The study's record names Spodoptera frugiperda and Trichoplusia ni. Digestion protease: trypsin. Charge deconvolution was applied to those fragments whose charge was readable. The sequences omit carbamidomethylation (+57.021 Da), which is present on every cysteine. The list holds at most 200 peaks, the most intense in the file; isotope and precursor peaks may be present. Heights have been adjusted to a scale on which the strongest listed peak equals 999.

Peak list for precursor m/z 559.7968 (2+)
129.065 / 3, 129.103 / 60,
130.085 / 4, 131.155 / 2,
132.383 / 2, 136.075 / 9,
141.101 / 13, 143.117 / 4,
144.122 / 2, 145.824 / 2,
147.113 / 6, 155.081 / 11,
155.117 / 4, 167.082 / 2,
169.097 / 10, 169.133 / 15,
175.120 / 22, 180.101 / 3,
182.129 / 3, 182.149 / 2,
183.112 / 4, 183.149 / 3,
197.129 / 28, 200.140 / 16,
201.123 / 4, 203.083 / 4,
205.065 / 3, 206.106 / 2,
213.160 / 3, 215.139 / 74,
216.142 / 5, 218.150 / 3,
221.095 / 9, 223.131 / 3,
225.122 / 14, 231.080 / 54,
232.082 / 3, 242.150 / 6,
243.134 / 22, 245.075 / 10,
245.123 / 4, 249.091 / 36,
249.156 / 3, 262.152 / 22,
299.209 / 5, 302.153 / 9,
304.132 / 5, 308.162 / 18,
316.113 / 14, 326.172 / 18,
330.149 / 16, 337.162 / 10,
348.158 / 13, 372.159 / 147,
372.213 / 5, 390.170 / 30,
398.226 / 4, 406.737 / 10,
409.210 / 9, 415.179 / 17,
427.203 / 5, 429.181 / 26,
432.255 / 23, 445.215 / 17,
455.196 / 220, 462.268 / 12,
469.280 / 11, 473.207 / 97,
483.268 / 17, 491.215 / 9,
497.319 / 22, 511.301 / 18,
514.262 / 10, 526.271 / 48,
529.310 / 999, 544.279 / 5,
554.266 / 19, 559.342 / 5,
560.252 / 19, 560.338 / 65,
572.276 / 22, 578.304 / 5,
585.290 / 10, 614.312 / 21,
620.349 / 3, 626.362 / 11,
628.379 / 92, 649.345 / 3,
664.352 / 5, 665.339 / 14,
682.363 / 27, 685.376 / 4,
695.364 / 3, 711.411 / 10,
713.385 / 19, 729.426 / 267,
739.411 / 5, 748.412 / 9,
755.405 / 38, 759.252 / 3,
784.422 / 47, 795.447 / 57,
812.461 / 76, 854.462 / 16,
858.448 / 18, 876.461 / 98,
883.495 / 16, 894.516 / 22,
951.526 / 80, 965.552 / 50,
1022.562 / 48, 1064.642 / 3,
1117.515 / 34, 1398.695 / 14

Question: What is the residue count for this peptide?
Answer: The peptide is 10 residues long.

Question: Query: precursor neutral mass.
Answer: 1117.579 Da, which is the difference m/z − 1.00728 multiplied by 2.

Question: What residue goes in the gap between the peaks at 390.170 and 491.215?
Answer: Peak-to-peak difference 101.045; matches threonine (T), residue mass 101.048.

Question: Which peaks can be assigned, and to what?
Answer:
y1 +R	175.120
y2 +S	262.152
y4 +GI	432.255
y5 +P	529.310
y6 +V	628.379
y7 +T	729.426
y8 +M(ox)	876.461
b2 +EL	243.134
b3 +M(ox)	390.170
b4 +T	491.215
y2-NH3	245.123
y5-H2O	511.301
y7-H2O	711.411
y8-CH4SO	812.461
y8-H2O	858.448
b2-H2O	225.122
b3-CH4SO	326.172
b3-H2O	372.159
b4-H2O	473.207
b5-H2O	572.276
a2	215.139
int PG	155.081
int VP-CO	169.133
int TV-H2O	183.112
int VP	197.129
int TV	201.123
int M(ox)T-CO	221.095
int M(ox)T-H2O	231.080
int M(ox)T	249.091
int M(ox)TV-H2O	330.149
int M(ox)TV	348.158
int M(ox)TVP	445.215
a2 isotope	216.142
int M(ox)T-H2O isotope	232.082

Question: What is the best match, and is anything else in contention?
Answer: ELM(ox)TVPGISR - 99%

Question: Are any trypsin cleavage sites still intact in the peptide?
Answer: No.

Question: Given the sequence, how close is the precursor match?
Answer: The theoretical value, m/z 559.7973, yields a relative error of -1.0 ppm.

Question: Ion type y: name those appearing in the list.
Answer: y1, y2, y4, y5, y6, y7 and y8.